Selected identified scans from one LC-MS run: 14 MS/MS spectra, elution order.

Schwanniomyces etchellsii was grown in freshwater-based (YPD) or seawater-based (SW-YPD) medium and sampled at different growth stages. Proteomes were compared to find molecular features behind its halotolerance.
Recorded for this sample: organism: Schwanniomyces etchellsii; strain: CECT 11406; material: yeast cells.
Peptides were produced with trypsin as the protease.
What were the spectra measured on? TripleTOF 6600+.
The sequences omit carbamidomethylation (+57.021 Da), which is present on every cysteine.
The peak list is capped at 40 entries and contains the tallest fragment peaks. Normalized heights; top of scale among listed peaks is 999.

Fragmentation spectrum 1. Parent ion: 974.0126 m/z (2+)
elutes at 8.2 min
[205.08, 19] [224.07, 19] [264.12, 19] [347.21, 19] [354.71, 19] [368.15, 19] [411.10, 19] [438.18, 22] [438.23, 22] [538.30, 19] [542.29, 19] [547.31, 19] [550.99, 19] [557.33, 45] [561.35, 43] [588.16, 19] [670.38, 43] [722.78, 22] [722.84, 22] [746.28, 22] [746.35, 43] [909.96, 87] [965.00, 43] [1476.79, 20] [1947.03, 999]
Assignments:
  1476.79 y13
  909.96 y16++
  542.29 b5
  670.38 b6
  965.00 parent-H2O++
  1947.03 parent
Leading candidate: KVNEAKPTDAQVEDFKK (fairly high)

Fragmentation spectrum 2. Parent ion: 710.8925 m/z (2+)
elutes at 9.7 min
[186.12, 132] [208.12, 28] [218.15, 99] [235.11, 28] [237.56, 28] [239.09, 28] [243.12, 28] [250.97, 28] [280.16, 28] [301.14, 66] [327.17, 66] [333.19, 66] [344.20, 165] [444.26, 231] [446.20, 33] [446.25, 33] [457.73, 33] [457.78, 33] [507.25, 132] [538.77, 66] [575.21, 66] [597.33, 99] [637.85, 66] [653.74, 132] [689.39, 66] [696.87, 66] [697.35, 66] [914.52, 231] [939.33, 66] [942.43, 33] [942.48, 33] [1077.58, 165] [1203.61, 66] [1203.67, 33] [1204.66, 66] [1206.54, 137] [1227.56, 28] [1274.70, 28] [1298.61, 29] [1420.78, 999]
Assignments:
  218.15 y2
  914.52 y9
  457.78 y9++
  1077.58 y10
  344.20 b3
  507.25 b4
  637.85 b12++
  327.17 b3-NH3
  1420.78 parent
Leading candidate: TNKYPSLKGVDAK (fairly high)

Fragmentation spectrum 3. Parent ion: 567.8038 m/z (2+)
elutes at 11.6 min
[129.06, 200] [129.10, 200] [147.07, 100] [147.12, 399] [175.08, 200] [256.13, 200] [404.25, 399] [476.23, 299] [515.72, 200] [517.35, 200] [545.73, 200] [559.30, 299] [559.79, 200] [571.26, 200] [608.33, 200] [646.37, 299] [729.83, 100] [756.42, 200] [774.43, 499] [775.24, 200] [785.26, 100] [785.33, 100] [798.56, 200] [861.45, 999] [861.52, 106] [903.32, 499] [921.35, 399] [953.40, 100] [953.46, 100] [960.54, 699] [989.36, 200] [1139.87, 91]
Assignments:
  404.25 y4
  646.37 y6
  774.43 y7
  861.45 y8
  960.54 y9
  129.10 y1-H2O
  756.42 y7-H2O
  256.13 b3-H2O
  559.30 parent-NH3++
Leading candidate: SSVSQEISVAK (high)

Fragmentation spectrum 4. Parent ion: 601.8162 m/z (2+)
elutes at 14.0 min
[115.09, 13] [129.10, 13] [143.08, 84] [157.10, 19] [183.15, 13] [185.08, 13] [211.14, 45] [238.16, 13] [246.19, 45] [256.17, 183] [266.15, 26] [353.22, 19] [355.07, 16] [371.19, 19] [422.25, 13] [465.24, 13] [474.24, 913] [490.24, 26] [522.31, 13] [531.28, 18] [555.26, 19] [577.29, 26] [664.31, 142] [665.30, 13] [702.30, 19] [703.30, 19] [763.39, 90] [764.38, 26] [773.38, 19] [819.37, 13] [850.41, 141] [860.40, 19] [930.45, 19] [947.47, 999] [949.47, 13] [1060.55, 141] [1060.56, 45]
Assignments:
  246.19 y2
  490.24 y4
  577.29 y5
  664.31 y6
  763.39 y7
  850.41 y8
  947.47 y9
  474.24 y9++
  1060.55 y10
  143.08 b2
  256.17 b3
  353.22 b4
  129.10 y1-H2O
  930.45 y9-NH3
  465.24 y9-H2O++
  422.25 b5-H2O
  115.09 a2
  371.19 internal PSVS
Leading candidate: AALPSVSSDEVK (high)

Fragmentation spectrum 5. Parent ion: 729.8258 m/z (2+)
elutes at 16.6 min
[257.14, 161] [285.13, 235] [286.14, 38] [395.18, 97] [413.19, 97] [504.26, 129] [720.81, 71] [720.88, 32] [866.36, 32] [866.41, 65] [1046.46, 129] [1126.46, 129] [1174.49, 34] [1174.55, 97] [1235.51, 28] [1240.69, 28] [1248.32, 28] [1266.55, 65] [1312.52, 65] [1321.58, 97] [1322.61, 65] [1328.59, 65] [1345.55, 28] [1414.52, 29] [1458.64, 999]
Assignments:
  504.26 y4
  1046.46 y8
  1321.58 y10
  285.13 b2
  413.19 b3
  1126.46 b9
  1312.52 b10
  866.36 y7-NH3
  395.18 b3-H2O
  257.14 a2
  720.81 parent-H2O++
  1458.64 parent
Leading candidate: HFQYTYDNGWK (high)

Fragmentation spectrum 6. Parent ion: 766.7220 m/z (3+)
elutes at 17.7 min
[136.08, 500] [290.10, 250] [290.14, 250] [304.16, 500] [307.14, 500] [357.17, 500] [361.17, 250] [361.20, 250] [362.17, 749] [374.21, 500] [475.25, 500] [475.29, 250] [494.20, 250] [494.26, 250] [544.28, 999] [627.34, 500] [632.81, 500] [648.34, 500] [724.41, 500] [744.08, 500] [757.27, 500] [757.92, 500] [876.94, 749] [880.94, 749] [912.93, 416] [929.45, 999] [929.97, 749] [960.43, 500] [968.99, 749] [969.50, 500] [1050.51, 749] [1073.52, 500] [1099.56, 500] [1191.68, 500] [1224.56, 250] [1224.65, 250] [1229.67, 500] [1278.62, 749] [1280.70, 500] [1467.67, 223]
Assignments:
  724.41 y6
  1191.68 y10
  876.94 y15++
  968.99 y17++
  1050.51 y18++
  362.17 b3
  475.25 b4
  960.43 b9-H2O
  374.21 internal PYL
  136.08 immonium Y
Leading candidate: TPYLATDSEEPQNKYVTITK (fairly high)

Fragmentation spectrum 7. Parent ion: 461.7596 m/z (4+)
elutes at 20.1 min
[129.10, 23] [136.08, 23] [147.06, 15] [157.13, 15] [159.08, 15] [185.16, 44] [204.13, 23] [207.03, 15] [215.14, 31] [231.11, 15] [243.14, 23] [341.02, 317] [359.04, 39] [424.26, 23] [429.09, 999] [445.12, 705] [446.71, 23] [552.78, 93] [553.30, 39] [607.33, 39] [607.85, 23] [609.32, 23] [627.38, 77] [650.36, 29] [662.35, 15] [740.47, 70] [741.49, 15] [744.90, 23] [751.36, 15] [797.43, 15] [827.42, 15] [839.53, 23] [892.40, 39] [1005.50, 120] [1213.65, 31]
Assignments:
  662.35 y6
  892.40 y8
  446.71 y8++
  1005.50 y9
  552.78 y10++
  609.32 y11++
  744.90 y14++
  243.14 b3
  627.38 b7
  740.47 b8
  839.53 b9
Leading candidate: GKGLLSAIVIDDSKTNGR (fairly high)

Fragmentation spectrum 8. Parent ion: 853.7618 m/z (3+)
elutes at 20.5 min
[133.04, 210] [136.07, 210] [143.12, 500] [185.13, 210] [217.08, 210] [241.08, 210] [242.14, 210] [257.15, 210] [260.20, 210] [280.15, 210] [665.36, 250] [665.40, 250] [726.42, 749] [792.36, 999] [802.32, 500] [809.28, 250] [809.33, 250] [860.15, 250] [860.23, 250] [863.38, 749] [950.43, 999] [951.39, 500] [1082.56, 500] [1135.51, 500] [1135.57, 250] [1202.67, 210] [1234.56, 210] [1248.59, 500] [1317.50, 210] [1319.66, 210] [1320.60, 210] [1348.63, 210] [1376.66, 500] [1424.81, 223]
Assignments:
  792.36 y6
  863.38 y7
  950.43 y8
  1135.51 y10
  1248.59 y11
  1376.66 y12
  726.42 b6
  217.08 internal SE
  133.04 immonium C(cam)
Leading candidate: QKLDQISEQIQLGQSACEVEQK (fairly high)

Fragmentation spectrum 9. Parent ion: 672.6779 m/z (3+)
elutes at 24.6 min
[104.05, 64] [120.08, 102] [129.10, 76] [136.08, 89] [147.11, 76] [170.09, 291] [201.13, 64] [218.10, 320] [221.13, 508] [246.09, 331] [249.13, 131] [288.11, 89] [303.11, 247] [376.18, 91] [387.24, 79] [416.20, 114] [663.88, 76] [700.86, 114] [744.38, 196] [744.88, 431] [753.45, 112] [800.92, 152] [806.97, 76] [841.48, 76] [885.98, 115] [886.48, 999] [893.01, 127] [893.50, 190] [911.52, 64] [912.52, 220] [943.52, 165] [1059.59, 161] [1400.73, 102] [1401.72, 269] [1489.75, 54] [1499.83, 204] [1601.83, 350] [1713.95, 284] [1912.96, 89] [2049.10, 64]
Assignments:
  147.11 y1
  376.18 y3
  1400.73 y12
  700.86 y12++
  744.38 y13++
  800.92 y14++
  885.98 y16++
  246.09 b2
  303.11 b3
  416.20 b4
  129.10 y1-H2O
  218.10 a2
  104.05 immonium M
  120.08 immonium F
Leading candidate: NMGLISPEEVRPGFINDK (fairly high)

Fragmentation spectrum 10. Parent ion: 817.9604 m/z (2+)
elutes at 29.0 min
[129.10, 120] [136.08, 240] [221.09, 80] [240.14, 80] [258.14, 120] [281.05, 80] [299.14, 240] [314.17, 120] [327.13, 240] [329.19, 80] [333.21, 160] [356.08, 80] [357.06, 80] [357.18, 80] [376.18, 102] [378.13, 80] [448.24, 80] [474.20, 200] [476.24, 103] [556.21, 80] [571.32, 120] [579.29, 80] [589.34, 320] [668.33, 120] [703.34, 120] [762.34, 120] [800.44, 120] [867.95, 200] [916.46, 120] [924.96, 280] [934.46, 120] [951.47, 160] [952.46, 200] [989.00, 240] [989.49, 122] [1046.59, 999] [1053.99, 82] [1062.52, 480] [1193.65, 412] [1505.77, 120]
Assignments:
  333.21 y3
  448.24 y4
  1046.59 y9
  1193.65 y10
  314.17 b3
  589.34 b5
  129.10 y1-H2O
  571.32 b5-H2O
Leading candidate: LAEKFPLQFIDSVK (fairly high)

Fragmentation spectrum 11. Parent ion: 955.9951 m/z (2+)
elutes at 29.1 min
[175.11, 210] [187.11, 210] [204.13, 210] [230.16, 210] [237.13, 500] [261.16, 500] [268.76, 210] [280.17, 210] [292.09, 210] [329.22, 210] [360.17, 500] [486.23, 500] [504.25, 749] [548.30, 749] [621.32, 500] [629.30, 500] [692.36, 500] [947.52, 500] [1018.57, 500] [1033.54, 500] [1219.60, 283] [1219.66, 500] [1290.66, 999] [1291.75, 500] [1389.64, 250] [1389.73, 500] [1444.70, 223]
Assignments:
  261.16 y2
  548.30 y5
  1018.57 y10
  1290.66 y13
  1389.73 y14
  621.32 b6
  692.36 b7
  504.25 b5-H2O
  187.11 internal VS
Leading candidate: TYVSAVANSTANALSSLNK (fairly high)

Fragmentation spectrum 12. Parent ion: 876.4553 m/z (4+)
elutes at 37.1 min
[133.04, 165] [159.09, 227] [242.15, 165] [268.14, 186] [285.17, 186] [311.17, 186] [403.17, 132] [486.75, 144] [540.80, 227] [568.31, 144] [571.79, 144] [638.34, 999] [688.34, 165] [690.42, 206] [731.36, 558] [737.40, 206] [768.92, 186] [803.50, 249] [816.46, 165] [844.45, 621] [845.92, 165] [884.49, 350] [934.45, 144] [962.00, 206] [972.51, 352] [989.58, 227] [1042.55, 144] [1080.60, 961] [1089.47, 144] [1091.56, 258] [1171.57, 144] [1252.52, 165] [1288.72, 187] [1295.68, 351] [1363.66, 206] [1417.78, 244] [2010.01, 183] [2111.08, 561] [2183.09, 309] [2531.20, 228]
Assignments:
  638.34 y6
  737.40 y7
  884.49 y8
  1080.60 y10
  540.80 y10++
  1295.68 y12
  768.92 y14++
  1363.66 b12
  845.92 b15++
  285.17 y3-H2O
  816.46 y15-H2O++
  2010.01 y18-NH3
  403.17 b3-H2O
  242.15 internal IQ
  159.09 immonium W
Leading candidate: WSFEGVEVKDVSLVDYIQISQPVFVPHTAGR (fairly high)

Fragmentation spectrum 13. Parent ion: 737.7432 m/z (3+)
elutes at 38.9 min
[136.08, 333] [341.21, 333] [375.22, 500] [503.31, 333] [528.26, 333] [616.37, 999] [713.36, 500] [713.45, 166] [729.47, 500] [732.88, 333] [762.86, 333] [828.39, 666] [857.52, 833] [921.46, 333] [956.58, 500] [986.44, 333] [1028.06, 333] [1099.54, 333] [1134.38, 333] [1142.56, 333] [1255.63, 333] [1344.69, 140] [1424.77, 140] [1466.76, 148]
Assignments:
  616.37 y5
  729.47 y6
  857.52 y7
  956.58 y8
  1028.06 y18++
  1142.56 b11
  1255.63 b12
  713.36 internal PQQPYV
  136.08 immonium Y
Leading candidate: GVPQQPYVDASIVQLIQTVR (fairly high)

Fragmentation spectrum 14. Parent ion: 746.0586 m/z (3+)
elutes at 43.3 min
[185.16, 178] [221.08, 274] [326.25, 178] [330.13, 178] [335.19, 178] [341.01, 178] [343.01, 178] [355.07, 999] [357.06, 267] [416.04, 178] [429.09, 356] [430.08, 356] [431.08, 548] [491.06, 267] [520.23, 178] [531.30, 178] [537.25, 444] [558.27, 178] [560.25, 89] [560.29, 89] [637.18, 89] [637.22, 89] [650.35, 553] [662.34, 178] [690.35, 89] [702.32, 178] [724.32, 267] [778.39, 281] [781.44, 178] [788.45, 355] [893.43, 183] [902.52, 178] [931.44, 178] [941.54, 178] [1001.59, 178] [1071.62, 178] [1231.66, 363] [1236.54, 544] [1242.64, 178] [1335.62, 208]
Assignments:
  335.19 y3
  537.25 y5
  650.35 y6
  778.39 y7
  893.43 y8
  1236.54 y11
  1335.62 y12
  326.25 b3
  788.45 b7
  520.23 y5-NH3
  185.16 a2
  330.13 internal VDD
Leading candidate: LVLIDFSIVDDLDQISDSTK (fairly high)